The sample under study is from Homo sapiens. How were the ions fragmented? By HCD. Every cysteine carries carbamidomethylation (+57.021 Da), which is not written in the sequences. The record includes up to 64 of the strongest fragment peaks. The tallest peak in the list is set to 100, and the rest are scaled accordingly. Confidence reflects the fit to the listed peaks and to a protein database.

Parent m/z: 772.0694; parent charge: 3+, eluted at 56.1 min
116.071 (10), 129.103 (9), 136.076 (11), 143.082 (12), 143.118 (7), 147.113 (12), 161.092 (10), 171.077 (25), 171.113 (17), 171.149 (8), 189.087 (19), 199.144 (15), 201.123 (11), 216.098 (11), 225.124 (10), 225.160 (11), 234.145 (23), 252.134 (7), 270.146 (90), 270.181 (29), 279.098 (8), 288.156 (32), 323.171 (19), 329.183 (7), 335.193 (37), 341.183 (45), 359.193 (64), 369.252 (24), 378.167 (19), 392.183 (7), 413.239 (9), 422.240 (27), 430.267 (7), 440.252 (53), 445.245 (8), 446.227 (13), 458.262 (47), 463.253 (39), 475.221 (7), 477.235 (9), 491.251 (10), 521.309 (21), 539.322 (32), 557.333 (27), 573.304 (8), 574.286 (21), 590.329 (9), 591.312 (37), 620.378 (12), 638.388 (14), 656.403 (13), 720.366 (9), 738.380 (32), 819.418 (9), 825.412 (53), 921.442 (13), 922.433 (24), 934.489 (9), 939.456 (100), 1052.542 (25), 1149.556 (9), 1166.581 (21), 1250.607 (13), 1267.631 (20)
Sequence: STVAVVVYDITNLNSFQQTSK
P(correct): 99%
PTMs: none
Molecular formula: C102H164N26O35
Calculated monoisotopic mass: 2313.1852 Da
Error: +0.5 ppm
Explained intensity: 88%
Bonds covered: 18 of 20
Organism: Homo sapiens
Residues whose order the peaks leave open: S1-T2, Y8-D9
Peak assignments: 147.113 -> y1, 234.145 -> y2, 335.193 -> y3, 463.253 -> y4, 591.312 -> y5, 738.380 -> y6, 825.412 -> y7, 939.456 -> y8, 1052.542 -> y9, 1166.581 -> y10, 1267.631 -> y11, 189.087 -> b2, 288.156 -> b3, 359.193 -> b4, 458.262 -> b5, 557.333 -> b6, 656.403 -> b7, 934.489 -> b9, 129.103 -> y1-H2O, 445.245 -> y4-H2O, 446.227 -> y4-NH3, 573.304 -> y5-H2O, 574.286 -> y5-NH3, 720.366 -> y6-H2O, 921.442 -> y8-H2O, 922.433 -> y8-NH3, 1149.556 -> y10-NH3, 1250.607 -> y11-NH3, 171.077 -> b2-H2O, 270.146 -> b3-H2O, 341.183 -> b4-H2O, 440.252 -> b5-H2O, 539.322 -> b6-H2O, 638.388 -> b7-H2O, 161.092 -> a2, 430.267 -> a5, 143.118 -> internal VA-CO, 171.113 -> internal VA, 171.149 -> internal VV-CO, 199.144 -> internal VV, 201.123 -> internal TV, 216.098 -> internal TN, 270.181 -> internal VAV, 279.098 -> internal YD, 329.183 -> internal ITN, 369.252 -> internal VAVV, 378.167 -> internal VYD, 392.183 -> internal YDI, 477.235 -> internal VVYD, 491.251 -> internal VYDI, 136.076 -> imm(Y)